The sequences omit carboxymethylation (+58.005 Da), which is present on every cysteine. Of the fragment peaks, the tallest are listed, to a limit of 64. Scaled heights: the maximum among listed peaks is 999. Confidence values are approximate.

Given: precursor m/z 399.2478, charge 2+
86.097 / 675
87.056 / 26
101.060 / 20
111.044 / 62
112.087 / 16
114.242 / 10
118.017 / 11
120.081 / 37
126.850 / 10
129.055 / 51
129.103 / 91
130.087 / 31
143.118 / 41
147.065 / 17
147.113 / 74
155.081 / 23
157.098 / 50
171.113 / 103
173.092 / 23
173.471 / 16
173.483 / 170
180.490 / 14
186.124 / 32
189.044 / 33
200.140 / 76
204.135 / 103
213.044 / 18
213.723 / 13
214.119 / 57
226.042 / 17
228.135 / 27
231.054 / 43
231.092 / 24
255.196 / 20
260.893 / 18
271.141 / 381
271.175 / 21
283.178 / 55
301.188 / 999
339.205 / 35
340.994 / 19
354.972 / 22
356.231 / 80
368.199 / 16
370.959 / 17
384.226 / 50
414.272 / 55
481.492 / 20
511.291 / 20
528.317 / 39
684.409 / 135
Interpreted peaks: 147.113 is y1 | 204.135 is y2 | 301.188 is y3 | 414.272 is y4 | 528.317 is y5 | 684.409 is y7 | 171.113 is b2 | 384.226 is b4 | 129.103 is y1-H2O | 130.087 is y1-NH3 | 186.124 is y2-H2O | 283.178 is y3-H2O | 511.291 is y5-NH3 | 143.118 is a2 | 356.231 is a4 | 155.081 is int PG | 157.098 is int GV | 200.140 is int NI-CO | 214.119 is int VN | 228.135 is int NI | 271.141 is int GVN | 86.097 is Imm-L/I | 87.056 is Imm-N
Top candidate: IGVNIPGK
Assignment confidence: very high, 99%
Mods: none | Molecular formula: C36H64N10O10 | Bond coverage: 7 of 7 | Protein: 1,4-alpha-glucan branching enzyme (MEDL_23370, A0A8S3RKR2) | Protein's organism: Mytilus edulis | Precursor neutral mass: 796.481 Da

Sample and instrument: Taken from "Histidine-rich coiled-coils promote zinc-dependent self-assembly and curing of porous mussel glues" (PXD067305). Sample: Mytilus edulis. Proteins were proteolysed with trypsin. The peptides were measured on Orbitrap Fusion.